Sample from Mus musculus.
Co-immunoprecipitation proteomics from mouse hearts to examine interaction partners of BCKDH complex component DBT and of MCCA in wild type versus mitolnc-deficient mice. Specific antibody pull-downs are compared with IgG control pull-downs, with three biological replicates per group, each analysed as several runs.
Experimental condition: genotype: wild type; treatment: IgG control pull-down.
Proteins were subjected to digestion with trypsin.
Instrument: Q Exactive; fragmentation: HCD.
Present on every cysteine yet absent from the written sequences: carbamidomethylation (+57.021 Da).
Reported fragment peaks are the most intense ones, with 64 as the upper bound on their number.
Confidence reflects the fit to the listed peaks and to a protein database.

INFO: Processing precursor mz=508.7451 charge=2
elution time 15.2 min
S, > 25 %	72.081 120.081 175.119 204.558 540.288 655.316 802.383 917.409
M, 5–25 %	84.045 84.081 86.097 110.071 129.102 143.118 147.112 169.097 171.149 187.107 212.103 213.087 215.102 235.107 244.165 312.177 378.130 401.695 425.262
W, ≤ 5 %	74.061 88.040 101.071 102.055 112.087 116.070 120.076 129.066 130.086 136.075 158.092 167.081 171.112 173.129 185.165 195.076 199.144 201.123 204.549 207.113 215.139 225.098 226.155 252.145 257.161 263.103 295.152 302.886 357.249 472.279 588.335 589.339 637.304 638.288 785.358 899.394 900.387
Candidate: VDFDDIHR (very strong, 99%)
Modifications: none
Chemical formula: C44H65N13O15
Monoisotopic mass: 1015.4723 Da
Bonds covered: 7 of 7
Fragment assignments:
72.081  Imm-V
120.081  Imm-F
175.119  y1
802.383  y6
655.316  y5
917.409  y7
540.288  y4
187.107  a2
86.097  Imm-L/I
425.262  y3
235.107  int(DF-CO)
215.102  b2
110.071  Imm-H
312.177  y2
401.695  y6(2+)
378.130  int(DFD)
263.103  int(DF)
295.152  y2-NH3
112.087  Imm-R-NH3
158.092  y1-NH3
900.387  y7-NH3
88.040  Imm-D
899.394  y7-H2O
785.358  y6-NH3
638.288  y5-NH3
637.304  y5-H2O